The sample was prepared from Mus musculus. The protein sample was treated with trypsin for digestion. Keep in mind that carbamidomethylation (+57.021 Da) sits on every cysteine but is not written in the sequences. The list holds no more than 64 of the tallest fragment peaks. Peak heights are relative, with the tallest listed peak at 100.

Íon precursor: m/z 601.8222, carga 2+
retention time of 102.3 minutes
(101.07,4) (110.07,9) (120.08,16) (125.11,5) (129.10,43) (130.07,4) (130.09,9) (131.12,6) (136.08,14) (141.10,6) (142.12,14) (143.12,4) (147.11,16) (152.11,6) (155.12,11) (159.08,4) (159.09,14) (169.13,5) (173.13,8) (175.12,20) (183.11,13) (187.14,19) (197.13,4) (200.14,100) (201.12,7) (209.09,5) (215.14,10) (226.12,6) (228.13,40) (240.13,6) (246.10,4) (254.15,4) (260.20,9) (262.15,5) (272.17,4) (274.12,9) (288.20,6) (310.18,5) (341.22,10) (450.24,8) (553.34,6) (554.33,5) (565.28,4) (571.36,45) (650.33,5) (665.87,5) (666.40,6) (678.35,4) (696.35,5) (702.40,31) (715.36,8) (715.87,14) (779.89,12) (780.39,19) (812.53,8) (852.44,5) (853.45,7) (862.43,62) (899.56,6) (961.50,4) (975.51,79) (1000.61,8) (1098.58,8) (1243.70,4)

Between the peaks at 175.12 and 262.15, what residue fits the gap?
A residue mass of 87.03, that of serine (S), matches the observed gap of 87.03.

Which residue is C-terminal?
R, arginine.

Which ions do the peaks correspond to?
ion	m/z
y(1) +R	175.12
y(2) +S	262.15
y(5) +PIV	571.36
y(6) +M	702.40
y(7) +C	862.43
y(8) +L	975.51
b(2) +NI	228.13
b(3) +L	341.22
y(5)-NH3	554.33
a(2)	200.14
internal-LC	274.12

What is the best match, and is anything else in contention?
NILCMPIVSR
Confidence: 0.99
Another precursor seems to contribute: LTGSLSGWTSPKDVILK/3 at m/z 601.34, with y(1) 147.11, b(2) 215.14, y(2) 260.20, y(7) 812.53, y(8) 899.56, y(9) 1000.61, y(11) 1243.70